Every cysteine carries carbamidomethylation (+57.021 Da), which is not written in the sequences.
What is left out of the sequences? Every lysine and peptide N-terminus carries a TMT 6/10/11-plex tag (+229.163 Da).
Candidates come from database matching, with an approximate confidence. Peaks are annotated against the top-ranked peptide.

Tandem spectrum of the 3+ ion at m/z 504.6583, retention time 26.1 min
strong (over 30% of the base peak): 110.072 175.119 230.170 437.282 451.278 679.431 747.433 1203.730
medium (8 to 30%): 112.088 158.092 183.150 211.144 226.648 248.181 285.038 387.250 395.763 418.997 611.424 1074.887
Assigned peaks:
mz,ion
451.278,b4 2+
230.170,cleaved tag
175.119,y1
611.424,y5
112.088,immonium R-NH3
387.250,b3 2+
158.092,y1-NH3
Call: KGEQPLLLR
Certainty: high
Modifications: only the fixed ones
Formula: C63[13C]8H124N16[15N]2O17
Calculated mass: 1510.9601 Da
Precursor error: -4.6 ppm
Intensity explained: 44%
Bonds covered: 3 of 8
Organism: Danio rerio
Residues the ladder does not order: K1-E3, P5-L8

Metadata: Material from Danio rerio was analysed. Sample details: material: liver; time: 21 days exposure. Proteolytic enzyme: trypsin. MS used: Q Exactive.